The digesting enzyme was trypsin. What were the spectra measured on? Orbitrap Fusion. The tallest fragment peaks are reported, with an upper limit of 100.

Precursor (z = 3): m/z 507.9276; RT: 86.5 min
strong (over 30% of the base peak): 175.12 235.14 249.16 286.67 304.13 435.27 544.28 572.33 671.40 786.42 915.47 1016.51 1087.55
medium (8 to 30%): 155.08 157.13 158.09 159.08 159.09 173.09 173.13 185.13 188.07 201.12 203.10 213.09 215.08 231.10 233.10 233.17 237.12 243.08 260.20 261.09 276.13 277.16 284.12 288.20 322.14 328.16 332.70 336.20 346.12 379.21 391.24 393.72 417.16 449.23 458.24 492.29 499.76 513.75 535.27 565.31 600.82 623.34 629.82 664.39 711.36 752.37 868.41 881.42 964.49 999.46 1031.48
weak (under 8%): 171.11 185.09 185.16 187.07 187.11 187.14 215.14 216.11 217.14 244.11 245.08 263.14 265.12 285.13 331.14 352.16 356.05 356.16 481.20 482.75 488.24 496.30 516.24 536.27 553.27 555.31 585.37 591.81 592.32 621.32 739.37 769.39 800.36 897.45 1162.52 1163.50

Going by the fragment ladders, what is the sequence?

Precursor m/z 507.9276, charge 3+, neutral mass 1520.761 Da.

Reading the y ions from the C-terminus, with water plus a proton (19.018) as the start:
y1 175.12: +156.10 = R
y2 288.20: +113.08 = L/I
y3 435.27: +147.07 = F
y4 572.33: +137.06 = H
y5 671.40: +99.07 = V
y6 786.42: +115.02 = D
y7 915.47: +129.05 = E
y8 1016.51: +101.04 = T
y9 1087.55: +71.04 = A
Remainder from the last y ion to MH+: 434.22 = a gap of unknown composition

b ladder from the N-terminus, baseline proton = 1.007:
b2 159.08: +158.07 = possibly A + S, or G + T
b3 322.14: +163.06 = Y

Between the cleavages of b 322.14 and y 1087.55, by the precursor mass: 113.09 = L/I

Result: {158.07}YLATEDVHFLR, incomplete where a mass is shown. Read L as L or I.

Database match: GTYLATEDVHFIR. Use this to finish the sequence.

158.07 = GT (calculated 158.069)
Its calculated mass is 1520.762 Da, and the precursor gives 1520.761.

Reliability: confident
Peak labels: 155.08 = internal-AT-H2O | 157.13 = internal-LA-CO | 158.09 = y1-NH3 | 159.08 = b2 | 173.09 = internal-AT | 175.12 = y1 | 185.13 = internal-LA | 203.10 = internal-TE-CO | 213.09 = internal-TE-H2O | 231.10 = internal-TE | 237.12 = internal-TY-CO | 245.08 = internal-ED | 249.16 = internal-YL-CO | 265.12 = internal-TY | 277.16 = internal-YL | 285.13 = internal-HF | 286.67 = y4^2 | 288.20 = y2 | 304.13 = b3-H2O | 322.14 = b3 | 336.20 = y5^2 | 346.12 = internal-TED | 352.16 = internal-DVH | 393.72 = y6^2 | 417.16 = internal-ATED | 435.27 = y3 | 449.23 = y7-H2O^2 | 458.24 = y7^2 | 481.20 = internal-EDVH | 499.76 = y8-H2O^2 | 535.27 = y9-H2O^2 | 544.28 = y9^2 | 572.33 = y4 | 591.81 = y10-H2O^2 | 592.32 = y10-H2O^2 isotope | 600.82 = y10^2 | 671.40 = y5 | 769.39 = y6-NH3 | 786.42 = y6 | 897.45 = y7-H2O | 915.47 = y7 | 1016.51 = y8 | 1087.55 = y9
Looks chimeric with: MEEMLFGR (2+), giving 261.09 = b2 | 379.21 = y3 | 492.29 = y4 | 623.34 = y5 | 752.37 = y6 | 881.42 = y7